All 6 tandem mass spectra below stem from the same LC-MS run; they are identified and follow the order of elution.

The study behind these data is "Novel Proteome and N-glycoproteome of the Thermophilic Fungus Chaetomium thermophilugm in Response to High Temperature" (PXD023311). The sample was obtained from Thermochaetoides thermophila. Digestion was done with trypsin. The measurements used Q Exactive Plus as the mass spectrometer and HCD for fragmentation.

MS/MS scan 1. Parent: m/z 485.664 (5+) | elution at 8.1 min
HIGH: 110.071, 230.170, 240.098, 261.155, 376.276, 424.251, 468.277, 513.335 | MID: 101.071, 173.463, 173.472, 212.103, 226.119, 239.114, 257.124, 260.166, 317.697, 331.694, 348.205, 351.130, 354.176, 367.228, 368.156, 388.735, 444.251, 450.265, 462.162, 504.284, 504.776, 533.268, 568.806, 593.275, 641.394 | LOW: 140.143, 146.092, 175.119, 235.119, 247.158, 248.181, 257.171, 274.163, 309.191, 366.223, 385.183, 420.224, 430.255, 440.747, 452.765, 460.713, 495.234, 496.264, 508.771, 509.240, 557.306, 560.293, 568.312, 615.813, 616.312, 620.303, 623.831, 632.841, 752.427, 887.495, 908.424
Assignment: (+229.16)-HTPPPQQQQQQQQQHK(+229.16) (confidence 90%)
Modified residues: a TMT 6/10/11-plex tag on the N-terminus and a TMT 6/10/11-plex tag on K16
Intensity explained: 40%
Bond coverage: 7 of 15
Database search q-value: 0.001
Organism: Chaetomium thermophilum
Stretches of unproven order: P5-Q6
Ions assigned:
101.071	immonium Q
110.071	immonium H
230.170	whole tag
257.171	y2^2
274.163	b3-H2O^2
331.694	b4^2
354.176	int. PQQ
367.228	b1
376.276	y1
385.183	int. QQQ
420.224	int. PPPQ
440.747	y5-NH3^2
444.251	b6^2
450.265	b2-H2O
468.277	b2
504.776	y6-NH3^2
513.335	y2
568.806	y7-NH3^2
641.394	y3
752.427	y4-NH3
887.495	b6

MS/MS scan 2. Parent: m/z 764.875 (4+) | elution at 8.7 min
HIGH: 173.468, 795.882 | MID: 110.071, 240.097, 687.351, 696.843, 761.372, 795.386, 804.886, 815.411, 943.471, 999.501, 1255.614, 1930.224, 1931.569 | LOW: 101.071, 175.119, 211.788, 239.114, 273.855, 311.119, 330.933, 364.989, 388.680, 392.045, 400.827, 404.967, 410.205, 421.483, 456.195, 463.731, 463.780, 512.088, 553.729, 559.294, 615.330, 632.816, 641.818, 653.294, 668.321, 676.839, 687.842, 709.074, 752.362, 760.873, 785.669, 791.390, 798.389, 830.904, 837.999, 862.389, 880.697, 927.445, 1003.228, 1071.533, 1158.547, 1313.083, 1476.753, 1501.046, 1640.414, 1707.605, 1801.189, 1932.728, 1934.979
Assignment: (+229.16)-QQEQQQHQQQSPPPSQQQQQQQR (confidence 99%)
Modified residues: a TMT 6/10/11-plex tag on the N-terminus
Intensity explained: 41%
Bond coverage: 13 of 22
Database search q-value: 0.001
Organism: Chaetomium thermophilum
Stretches of unproven order: Q1-E3, H7-Q8, S11-P12, P14-S15
Ions assigned:
101.071	immonium Q
110.071	immonium H
175.119	y1
410.205	int. QSPP
559.294	y4
615.330	b3
632.816	b8^2
668.321	y11-NH3^2
676.839	y11^2
687.351	y5
687.842	b9-H2O^2
696.843	b9^2
752.362	b10-NH3^2
760.873	b10^2
795.386	b11-H2O^2
795.882	b11-NH3^2
798.389	y6-NH3
815.411	y6
943.471	y7
999.501	b6
1071.533	y8
1255.614	y10

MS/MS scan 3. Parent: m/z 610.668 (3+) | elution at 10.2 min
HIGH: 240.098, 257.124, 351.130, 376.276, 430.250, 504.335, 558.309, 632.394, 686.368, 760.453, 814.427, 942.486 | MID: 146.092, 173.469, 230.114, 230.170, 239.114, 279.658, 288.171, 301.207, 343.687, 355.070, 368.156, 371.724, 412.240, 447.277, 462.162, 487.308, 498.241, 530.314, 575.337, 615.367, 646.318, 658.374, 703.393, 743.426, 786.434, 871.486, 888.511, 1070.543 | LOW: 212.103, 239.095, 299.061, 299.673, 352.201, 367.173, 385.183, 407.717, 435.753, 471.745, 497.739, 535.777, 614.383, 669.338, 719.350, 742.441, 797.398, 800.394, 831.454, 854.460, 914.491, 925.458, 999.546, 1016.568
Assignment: (+229.16)-AEQQQQQQQQK(+229.16) (confidence 99%)
Modified residues: a TMT 6/10/11-plex tag on the N-terminus and a TMT 6/10/11-plex tag on K11
Intensity explained: 67%
Bond coverage: 10 of 10
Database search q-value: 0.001
Organism: Chaetomium thermophilum
Stretches of unproven order: none
Ions assigned:
230.170	whole tag
257.124	int. QQ
301.207	b1
376.276	y1
385.183	int. QQQ
412.240	b2-H2O
430.250	b2
487.308	y2-NH3
504.335	y2
530.314	a3
558.309	b3
614.383	y3-H2O
615.367	y3-NH3
632.394	y3
658.374	a4
669.338	b4-NH3
686.368	b4
742.441	y4-H2O
743.426	y4-NH3
760.453	y4
786.434	a5
797.398	b5-NH3
814.427	b5
871.486	y5-NH3
888.511	y5
914.491	a6
925.458	b6-NH3
942.486	b6
999.546	y6-NH3
1016.568	y6
1070.543	b7

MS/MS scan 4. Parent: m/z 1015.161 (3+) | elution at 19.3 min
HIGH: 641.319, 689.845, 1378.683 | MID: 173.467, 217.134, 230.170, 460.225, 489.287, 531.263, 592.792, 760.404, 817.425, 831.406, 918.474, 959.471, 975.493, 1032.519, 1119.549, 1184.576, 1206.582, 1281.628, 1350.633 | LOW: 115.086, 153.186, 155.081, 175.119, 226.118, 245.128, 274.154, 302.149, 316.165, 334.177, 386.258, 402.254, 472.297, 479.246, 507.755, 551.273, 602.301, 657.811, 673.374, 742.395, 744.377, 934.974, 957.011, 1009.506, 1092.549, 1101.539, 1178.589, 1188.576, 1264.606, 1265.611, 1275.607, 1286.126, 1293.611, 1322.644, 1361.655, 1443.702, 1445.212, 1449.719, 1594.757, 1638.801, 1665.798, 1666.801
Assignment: (+229.16)-TASPSSGTGGSSSGPFAPPPQQSAAAAGGGNR (confidence 99%)
Modified residues: a TMT 6/10/11-plex tag on the N-terminus
Intensity explained: 86%
Bond coverage: 23 of 31
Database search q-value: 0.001
Organism: Chaetomium thermophilum
Stretches of unproven order: T1-A2, P4-S5, P15-F16, P20-Q21, G28-N31
Ions assigned:
155.081	int. GP
175.119	y1
217.134	int. PF-CO
226.118	int. PQ
230.170	whole tag
245.128	int. PF
302.149	int. GPF
316.165	int. PFA
402.254	b2
460.225	y5
489.287	b3
531.263	y6
592.792	y13^2
602.301	y7
641.319	y14^2
673.374	b5
689.845	y15^2
742.395	b6-H2O
744.377	y9
760.404	b6
817.425	b7
831.406	y10
918.474	b8
959.471	y11
975.493	b9
1032.519	b10
1101.539	b11-H2O
1119.549	b11
1178.589	a12
1184.576	y13
1188.576	b12-H2O
1206.582	b12
1264.606	y14-NH3
1265.611	a13
1275.607	b13-H2O
1281.628	y14
1293.611	b13
1322.644	a14
1350.633	b14
1361.655	y15-NH3
1378.683	y15
1449.719	y16
1594.757	b16
1665.798	b17
1666.801	b17 13C

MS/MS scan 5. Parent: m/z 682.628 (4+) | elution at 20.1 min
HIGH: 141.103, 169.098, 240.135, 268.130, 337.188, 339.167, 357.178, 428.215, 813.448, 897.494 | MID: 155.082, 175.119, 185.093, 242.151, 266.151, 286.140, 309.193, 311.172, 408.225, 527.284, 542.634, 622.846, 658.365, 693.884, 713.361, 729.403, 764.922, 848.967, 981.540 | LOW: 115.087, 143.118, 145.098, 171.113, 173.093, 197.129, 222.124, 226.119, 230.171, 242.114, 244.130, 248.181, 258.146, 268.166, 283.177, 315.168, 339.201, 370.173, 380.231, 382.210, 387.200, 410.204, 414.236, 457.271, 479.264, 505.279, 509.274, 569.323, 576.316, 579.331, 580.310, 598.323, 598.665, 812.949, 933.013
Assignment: (+42.01)-AATAAVAPAPAPAPAAAASSK(+229.16)PTQPDR (confidence 90%)
Modified residues: acetylation on the N-terminus and a TMT 6/10/11-plex tag on K21
Intensity explained: 94%
Bond coverage: 20 of 26
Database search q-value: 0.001
Organism: Chaetomium thermophilum
Stretches of unproven order: A1-A2, P8-A9, S20-K21, P22-Q24, P25-D26
Ions assigned:
141.103	int. AP-CO
143.118	int. AV-CO
145.098	int. AT-CO
155.082	int. AT-H2O
169.098	int. AP
171.113	int. AV
173.093	int. AT
175.119	y1
185.093	b2
226.119	int. QP
230.171	whole tag
240.135	int. APA
242.151	int. AAV
244.130	int. ATA
258.146	a3
266.151	int. PAP
268.130	b3-H2O
268.166	int. VAP
286.140	b3
311.172	int. APAA
315.168	int. ATAA
337.188	int. APAP
339.167	b4-H2O
357.178	b4
370.173	y3-NH3
382.210	int. PAAAA
387.200	y3
408.225	int. PAPAA
410.204	b5-H2O
428.215	b5
479.264	int. PAPAAA
505.279	int. PAPAPA
509.274	b6-H2O
527.284	b6
542.634	y14^3
579.331	y8^2
580.310	b7-H2O
598.323	b7
598.665	y16^3
622.846	y9^2
658.365	y10^2
693.884	y11^2
713.361	y6
729.403	y12^2
764.922	y13^2
813.448	y14^2
848.967	y15^2
897.494	y16^2
933.013	y17^2
981.540	y18^2

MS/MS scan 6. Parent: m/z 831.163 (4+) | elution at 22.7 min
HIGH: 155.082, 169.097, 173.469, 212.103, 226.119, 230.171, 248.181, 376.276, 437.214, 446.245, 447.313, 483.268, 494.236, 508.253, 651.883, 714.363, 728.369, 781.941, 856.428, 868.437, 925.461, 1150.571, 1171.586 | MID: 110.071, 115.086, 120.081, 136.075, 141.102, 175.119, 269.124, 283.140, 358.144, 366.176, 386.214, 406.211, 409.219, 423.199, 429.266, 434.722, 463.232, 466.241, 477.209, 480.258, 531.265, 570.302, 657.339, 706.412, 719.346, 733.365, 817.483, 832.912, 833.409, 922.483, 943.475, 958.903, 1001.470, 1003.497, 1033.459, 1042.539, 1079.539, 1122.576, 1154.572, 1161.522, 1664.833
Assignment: (+229.16)-TDGPGGPGGPGAPGGPGAAPGGPNAPAFQGTSPPGGR (confidence 90%)
Modified residues: a TMT 6/10/11-plex tag on the N-terminus
Intensity explained: 56%
Bond coverage: 16 of 36
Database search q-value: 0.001
Organism: Chaetomium thermophilum
Stretches of unproven order: T1-D2, G3-G5, P7-G8, P10-G11, P13-A19, P20-A25, P26-A27, G30-T31, P34-G36
Ions assigned:
120.081	immonium F
175.119	y1
212.103	int. GPG
226.119	int. PGA
230.171	whole tag
269.124	int. GPN
283.140	int. PNA
366.176	int. PGGPG
386.214	y4
423.199	int. PGGPN
437.214	int. PGGPGA
446.245	b2
466.241	y5-NH3
483.268	y5
494.236	int. PGGPNA
570.302	y6
657.339	b5
714.363	b6
728.369	y8
832.912	y18^2
833.409	y18^2 13C
856.428	y9
868.437	b8
925.461	b9
1003.497	y10
1079.539	b11
1122.576	a12
1150.571	b12
1171.586	y12